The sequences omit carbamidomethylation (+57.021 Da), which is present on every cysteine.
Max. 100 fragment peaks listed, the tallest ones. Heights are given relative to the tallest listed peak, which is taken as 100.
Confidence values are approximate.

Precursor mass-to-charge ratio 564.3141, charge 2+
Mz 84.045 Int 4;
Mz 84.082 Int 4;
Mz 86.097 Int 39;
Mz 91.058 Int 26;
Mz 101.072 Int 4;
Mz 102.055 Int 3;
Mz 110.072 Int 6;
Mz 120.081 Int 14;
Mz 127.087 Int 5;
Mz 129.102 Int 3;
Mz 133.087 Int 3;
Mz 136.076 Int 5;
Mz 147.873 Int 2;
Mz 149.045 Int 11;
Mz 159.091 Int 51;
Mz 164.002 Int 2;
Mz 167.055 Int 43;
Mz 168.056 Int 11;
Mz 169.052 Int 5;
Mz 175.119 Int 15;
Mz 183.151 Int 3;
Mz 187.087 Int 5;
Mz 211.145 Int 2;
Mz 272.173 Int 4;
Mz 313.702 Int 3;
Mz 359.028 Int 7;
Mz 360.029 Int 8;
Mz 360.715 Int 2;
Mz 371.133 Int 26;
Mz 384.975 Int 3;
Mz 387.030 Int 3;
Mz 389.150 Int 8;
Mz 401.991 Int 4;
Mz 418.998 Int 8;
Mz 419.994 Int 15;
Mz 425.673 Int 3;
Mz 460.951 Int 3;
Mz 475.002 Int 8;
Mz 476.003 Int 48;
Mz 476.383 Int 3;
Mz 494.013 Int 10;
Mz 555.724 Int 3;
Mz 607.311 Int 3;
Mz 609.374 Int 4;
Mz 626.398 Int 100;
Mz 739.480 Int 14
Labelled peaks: imm Q-NH3 = 84.045, imm L/I = 86.097, imm Q = 101.072, imm W = 159.091, y1 = 175.119, LP-CO internal = 183.151, LP internal = 211.145, y5++ = 313.702, b3-H2O = 371.133, b3 = 389.150, y5-NH3 = 609.374, y5 = 626.398, y6 = 739.480
Sequences that fit: {"DSWLPLLQR": 0.80, "other": 0.20}
Observed mass: 1126.614 Da

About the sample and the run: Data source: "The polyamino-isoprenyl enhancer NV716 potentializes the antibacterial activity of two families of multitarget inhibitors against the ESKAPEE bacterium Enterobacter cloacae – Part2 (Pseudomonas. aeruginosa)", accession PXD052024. The sample was obtained from Pseudomonas aeruginosa BWHPSA046. Conditions of this sample: strain: PAO1; material: total cell lysate; extract: streptavidin enrichment of desthiobiotin-clicked proteins. The protease used was trypsin. Source instrument: Q Exactive Plus. Fragment peaks have been charge-reduced to 1+ wherever their charge could be determined.